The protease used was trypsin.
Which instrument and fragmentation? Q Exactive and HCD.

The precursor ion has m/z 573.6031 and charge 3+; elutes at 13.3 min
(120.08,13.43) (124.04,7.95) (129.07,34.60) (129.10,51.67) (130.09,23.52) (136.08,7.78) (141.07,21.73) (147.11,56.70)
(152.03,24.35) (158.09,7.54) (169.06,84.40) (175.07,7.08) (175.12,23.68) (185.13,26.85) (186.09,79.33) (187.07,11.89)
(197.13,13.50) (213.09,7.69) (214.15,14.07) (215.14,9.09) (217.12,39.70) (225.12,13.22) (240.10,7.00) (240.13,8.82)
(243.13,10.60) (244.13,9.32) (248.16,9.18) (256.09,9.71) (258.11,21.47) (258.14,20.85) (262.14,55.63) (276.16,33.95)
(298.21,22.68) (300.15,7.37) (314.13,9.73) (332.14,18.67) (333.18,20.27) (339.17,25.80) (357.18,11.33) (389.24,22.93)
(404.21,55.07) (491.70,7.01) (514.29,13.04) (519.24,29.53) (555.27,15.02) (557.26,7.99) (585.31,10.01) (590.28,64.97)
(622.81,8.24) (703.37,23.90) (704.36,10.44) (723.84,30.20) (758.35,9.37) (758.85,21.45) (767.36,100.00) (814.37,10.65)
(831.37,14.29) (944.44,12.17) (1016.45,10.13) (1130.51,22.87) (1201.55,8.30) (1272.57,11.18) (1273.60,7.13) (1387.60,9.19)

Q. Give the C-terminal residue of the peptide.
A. That is lysine (K).

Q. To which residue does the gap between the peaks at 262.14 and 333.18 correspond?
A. The gap comes to 71.04. The residue that fits is alanine (A), residue mass 71.04.

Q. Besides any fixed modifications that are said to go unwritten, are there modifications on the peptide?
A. No modification to report.

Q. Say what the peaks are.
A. 129.10 [y1-H2O], 130.09 [y1-NH3], 147.11 [y1], 158.09 [a2], 169.06 [b2-NH3], 175.07 [int SS], 185.13 [int IA], 186.09 [b2], 187.07 [int AD], 244.13 [y2-H2O], 256.09 [b3-NH3], 262.14 [y2], 300.15 [int IAD], 333.18 [y3], 404.21 [y4], 519.24 [y5], 590.28 [y6], 622.81 [y11++], 723.84 [y13++], 758.35 [y14-H2O++], 758.85 [y14-NH3++], 767.36 [y14++]

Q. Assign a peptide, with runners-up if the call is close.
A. GQSSDREQQIADAADK (0.99)

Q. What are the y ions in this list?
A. y1, y2, y3, y4, y5, y6, y11, y13 and y14.

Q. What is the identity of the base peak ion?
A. m/z 767.36 = y14++; the last 14 residues (SSDREQQIADAADK), charge 2+.